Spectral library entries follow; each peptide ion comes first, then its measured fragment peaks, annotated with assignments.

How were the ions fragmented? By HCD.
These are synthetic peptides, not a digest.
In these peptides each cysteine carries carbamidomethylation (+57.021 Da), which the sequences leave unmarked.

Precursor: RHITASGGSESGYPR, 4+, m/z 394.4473
110.071 : 0.26 <imm. H>; 112.087 : 0.08 <imm. R-17>; 120.081 : 0.08; 129.102 : 0.40; 130.050 : 0.12;
136.076 : 0.74 <imm. Y>; 139.097 : 0.07; 145.061 : 0.16 <internal SG>; 158.092 : 0.10 <y1-17>; 171.076 : 0.06;
175.119 : 0.36 <y1>; 184.072 : 0.08 <internal SGG-18>; 187.144 : 0.24; 193.098 : 0.11; 199.072 : 0.17;
202.082 : 0.07 <internal SGG>; 204.132 : 0.07 <b3^2+>; 232.139 : 0.09; 245.648 : 0.20 <b4-18^2+>; 251.150 : 0.08 <internal HI>;
254.654 : 0.18 <b4^2+>; 255.145 : 0.48 <y2-17>; 267.169 : 0.11; 271.104 : 0.07; 272.172 : 1.00 <y2>;
277.141 : 0.07 <b2-17>; 281.167 : 0.13 <b5-18^2+>; 290.174 : 0.17 <b5^2+>; 294.168 : 0.41 <b2>; 303.176 : 0.06;
324.683 : 0.26 <b6-18^2+>; 333.687 : 0.14 <b6^2+>; 353.193 : 0.30 <b7-18^2+>; 362.199 : 0.25 <b7^2+>; 379.254 : 0.13 <a3>;
390.709 : 0.28 <b8^2+>; 407.253 : 0.30 <b3>; 411.208 : 0.08; 411.717 : 0.09; 416.878 : 0.33;
425.221 : 0.17 <b9-18^2+>; 434.226 : 0.08 <b9^2+>; 435.236 : 0.31 <y3>; 490.217 : 0.10; 490.303 : 0.07;
492.257 : 0.86 <y4>; 498.770 : 0.09; 508.300 : 0.16 <b4>; 551.343 : 0.09; 556.284 : 0.24;
561.283 : 0.06 <y5-18>; 579.281 : 0.77; 589.293 : 0.08; 624.814 : 0.30; 648.361 : 0.07 <b6-18>;
666.369 : 0.10 <b6>; 690.315 : 0.13 <y6-18>; 723.388 : 0.10 <b7>; 752.419 : 0.10 <a8>; 780.413 : 0.33 <b8>;
839.448 : 0.07 <a9>; 849.436 : 0.12 <b9-18>; 867.439 : 0.08 <b9>; 882.360 : 0.09
Confidence in the match: 99%

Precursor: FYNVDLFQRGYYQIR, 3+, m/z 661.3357
120.081 : 0.57 <imm. F>; 136.076 : 0.42 <imm. Y>; 158.093 : 0.01 <y1-17>; 175.119 : 0.09 <y1>; 186.124 : 0.06 <internal NV-28>;
214.119 : 0.03 <internal NV>; 271.176 : 0.02 <y2-17>; 278.113 : 0.05 <internal YN>; 283.144 : 0.54 <a2>; 288.203 : 0.02 <y2>;
311.139 : 0.12 <b2>; 312.146 : 0.02; 329.146 : 0.04 <internal NVD>; 416.263 : 0.01 <y3>; 425.181 : 0.07 <b3>;
442.229 : 0.01 <internal NVDL>; 478.259 : 0.02 <y7^2+>; 533.778 : 0.01 <y8-17^2+>; 542.288 : 0.03 <y8^2+>; 579.326 : 0.02 <y4>;
607.312 : 0.01 <y9-17^2+>; 615.823 : 0.09 <y9^2+>; 672.365 : 0.40 <y10^2+>; 721.368 : 0.02 <y11-17^2+>; 729.879 : 0.37 <y11^2+>;
734.874 : 0.01; 735.373 : 0.02; 742.393 : 0.01 <y5>; 779.413 : 0.26 <y12^2+>; 784.408 : 0.03;
799.411 : 0.06 <y6>; 819.413 : 0.02; 827.434 : 0.01 <y13-18^2+>; 827.922 : 0.14 <y13-17^2+>; 836.435 : 1.00 <y13^2+>;
841.920 : 0.05; 909.455 : 0.05 <y14-17^2+>; 917.967 : 0.23 <y14^2+>; 923.449 : 0.03; 938.486 : 0.03 <y7-17>;
1066.547 : 0.03 <y8-17>; 1213.614 : 0.02 <y9-17>; 1441.720 : 0.01 <y11-17>
Confidence in the match: 99%